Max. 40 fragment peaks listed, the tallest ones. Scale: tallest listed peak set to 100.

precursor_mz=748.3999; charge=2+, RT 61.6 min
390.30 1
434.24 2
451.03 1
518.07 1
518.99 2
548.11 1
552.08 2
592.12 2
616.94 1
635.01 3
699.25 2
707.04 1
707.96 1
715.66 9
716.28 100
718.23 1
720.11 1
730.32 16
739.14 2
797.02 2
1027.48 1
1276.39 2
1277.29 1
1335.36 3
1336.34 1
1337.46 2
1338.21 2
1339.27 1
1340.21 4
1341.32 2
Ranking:
1. (tmtpro)-EM(ox)SEFTK(tmtpro) (confidence 90%)
Mods: a TMTpro tag on the N-terminus, oxidation on M2 and a TMTpro tag on K7
Precursor mass error: -2.2 ppm
Share of listed intensity explained: 2%
Cleavages seen: 2 of 6
Precursor neutral mass: 1494.785 Da
Peak identities:
390.30 1 none
434.24 2 none
451.03 1 none
518.07 1 none
518.99 2 none
548.11 1 none
552.08 2 y_2+
592.12 2 none
616.94 1 none
635.01 3 none
699.25 2 y_3+
707.04 1 none
707.96 1 none
715.66 9 none
716.28 100 none
718.23 1 none
720.11 1 none
730.32 16 none
739.14 2 none
797.02 2 none
1027.48 1 none
1276.39 2 none
1277.29 1 none
1335.36 3 none
1336.34 1 none
1337.46 2 none
1338.21 2 none
1339.27 1 none
1340.21 4 none
1341.32 2 none

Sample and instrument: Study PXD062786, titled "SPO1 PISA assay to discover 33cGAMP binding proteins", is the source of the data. The sample derives from Bacillus phage SPO1. Sample conditions: material: phage-infected cell lysate; extract: soluble protein after heat treatment (PISA); multiplexed conditions: buffer control, 3′3′-cGAMP 200 µM, 3′3′-cGG 200 µM; heat gradient 48–58 °C. Digestion enzyme: trypsin. The peptide ions were fragmented by CID; the mass spectrometer was Orbitrap Eclipse. Fragment tolerance: 0.5 m/z.